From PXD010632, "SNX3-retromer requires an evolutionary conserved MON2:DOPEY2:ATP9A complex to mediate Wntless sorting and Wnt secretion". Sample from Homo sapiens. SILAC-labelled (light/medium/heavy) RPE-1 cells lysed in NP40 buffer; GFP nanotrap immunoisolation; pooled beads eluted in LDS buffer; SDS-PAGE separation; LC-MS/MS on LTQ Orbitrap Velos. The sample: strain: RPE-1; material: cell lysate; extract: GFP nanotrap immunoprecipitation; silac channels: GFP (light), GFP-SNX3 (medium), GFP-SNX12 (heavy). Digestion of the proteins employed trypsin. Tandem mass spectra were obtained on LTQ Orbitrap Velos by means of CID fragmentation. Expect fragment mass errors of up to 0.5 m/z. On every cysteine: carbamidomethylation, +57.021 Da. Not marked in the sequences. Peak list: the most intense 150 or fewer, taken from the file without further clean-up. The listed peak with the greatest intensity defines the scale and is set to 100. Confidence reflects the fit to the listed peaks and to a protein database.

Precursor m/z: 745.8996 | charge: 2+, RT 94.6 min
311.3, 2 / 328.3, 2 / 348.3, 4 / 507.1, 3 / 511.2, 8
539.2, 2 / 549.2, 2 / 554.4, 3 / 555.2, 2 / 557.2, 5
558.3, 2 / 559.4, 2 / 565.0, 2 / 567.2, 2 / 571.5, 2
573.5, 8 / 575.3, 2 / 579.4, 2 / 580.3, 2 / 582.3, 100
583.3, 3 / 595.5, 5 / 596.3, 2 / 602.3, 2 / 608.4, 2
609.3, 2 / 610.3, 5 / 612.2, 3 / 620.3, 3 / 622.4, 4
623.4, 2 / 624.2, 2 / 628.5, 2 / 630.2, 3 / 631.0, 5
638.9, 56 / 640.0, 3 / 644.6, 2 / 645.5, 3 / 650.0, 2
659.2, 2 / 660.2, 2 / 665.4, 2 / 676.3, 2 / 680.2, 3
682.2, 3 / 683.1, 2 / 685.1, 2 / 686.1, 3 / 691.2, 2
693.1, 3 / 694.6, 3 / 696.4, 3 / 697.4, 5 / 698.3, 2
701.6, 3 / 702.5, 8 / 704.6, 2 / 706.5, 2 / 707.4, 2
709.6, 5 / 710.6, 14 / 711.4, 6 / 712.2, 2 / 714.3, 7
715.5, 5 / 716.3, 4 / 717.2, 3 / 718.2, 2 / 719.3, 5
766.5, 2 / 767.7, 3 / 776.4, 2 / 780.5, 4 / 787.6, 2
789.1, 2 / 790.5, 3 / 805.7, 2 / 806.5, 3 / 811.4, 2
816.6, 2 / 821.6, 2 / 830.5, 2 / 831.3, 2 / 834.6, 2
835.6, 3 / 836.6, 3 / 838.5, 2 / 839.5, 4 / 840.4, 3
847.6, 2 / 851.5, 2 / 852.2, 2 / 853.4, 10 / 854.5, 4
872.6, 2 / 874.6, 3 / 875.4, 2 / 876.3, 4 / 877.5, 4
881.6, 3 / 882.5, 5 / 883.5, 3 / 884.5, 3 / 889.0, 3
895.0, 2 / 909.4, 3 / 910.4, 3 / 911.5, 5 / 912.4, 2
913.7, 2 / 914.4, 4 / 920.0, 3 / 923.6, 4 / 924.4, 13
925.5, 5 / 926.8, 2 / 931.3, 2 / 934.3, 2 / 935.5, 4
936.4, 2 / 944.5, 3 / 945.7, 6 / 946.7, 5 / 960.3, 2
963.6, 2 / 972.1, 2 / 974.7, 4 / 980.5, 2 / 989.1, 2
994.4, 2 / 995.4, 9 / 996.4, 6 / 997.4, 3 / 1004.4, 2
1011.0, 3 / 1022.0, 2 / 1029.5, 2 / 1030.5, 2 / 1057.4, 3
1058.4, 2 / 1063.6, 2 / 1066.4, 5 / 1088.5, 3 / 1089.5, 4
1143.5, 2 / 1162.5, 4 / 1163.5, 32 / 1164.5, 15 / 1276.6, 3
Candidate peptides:
#1 TILPAAAQDVYYR[Label:13C(6)15N(4)], probability 99%
Formula: C62[13C]6H105N13[15N]4O20
Theoretical neutral mass: 1489.7804 Da
Precursor error: +2.8 ppm
Explained intensity: 43%
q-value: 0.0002
From protein: Dolichyl-diphosphooligosaccharide--protein glycosyltransferase subunit 1 (RPN1, P04843)
Taxon: Homo sapiens
What each peak is: 511.2 y3 | 610.3 y4 | 853.4 y6 | 924.4 y7 | 995.4 y8 | 1066.4 y9 | 1163.5 y10 | 582.3 y10^2+ | 1276.6 y11 | 638.9 y11^2+ | 328.3 b3 | 766.5 b8 | 980.5 b10 | 1143.5 b11 | 573.5 y10-H2O^2+ | 620.3 b7-H2O | 854.5 y6 isotope | 925.5 y7 isotope | 996.4 y8 isotope | 1164.5 y10 isotope